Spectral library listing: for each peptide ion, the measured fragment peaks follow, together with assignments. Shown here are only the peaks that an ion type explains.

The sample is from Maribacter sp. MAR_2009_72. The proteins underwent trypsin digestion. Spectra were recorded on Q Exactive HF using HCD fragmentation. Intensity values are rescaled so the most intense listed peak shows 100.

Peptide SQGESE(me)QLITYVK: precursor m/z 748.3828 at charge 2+
(129.102) 83 (y1-H2O)
(130.087) 20 (y1-NH3)
(136.076) 49 (imm(Y))
(147.112) 38 (y1)
(199.071) 26 (b2-NH3)
(216.098) 100 (b2)
(246.182) 18 (y2)
(256.094) 14 (b3-NH3)
(273.119) 30 (b3)
(409.245) 18 (y3)
(510.292) 57 (y4)
(623.377) 27 (y5)
(695.865) 12 (y12-H2O²⁺)
(736.460) 25 (y6)
(864.522) 22 (y7)
(1007.583) 19 (y8)
(1094.604) 46 (y9)
(1280.670) 86 (y11)
Conf.: 0.85

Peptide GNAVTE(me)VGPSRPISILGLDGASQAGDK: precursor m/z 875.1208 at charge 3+
(243.109) 62 (b3)
(501.240) 24 (y5-NH3)
(605.281) 17 (y6)
(668.330) 18 (b7-NH3)
(733.340) 36 (y8)
(839.438) 36 (b9)
(848.364) 30 (y9)
(941.489) 31 (y19²⁺)
(961.475) 20 (y10)
(970.010) 100 (y20²⁺)
(1018.474) 38 (y11)
(1019.542) 54 (y21²⁺)
(1091.059) 26 (y22²⁺)
(1131.548) 21 (y12)
(1141.610) 60 (y23²⁺)
Conf.: 0.90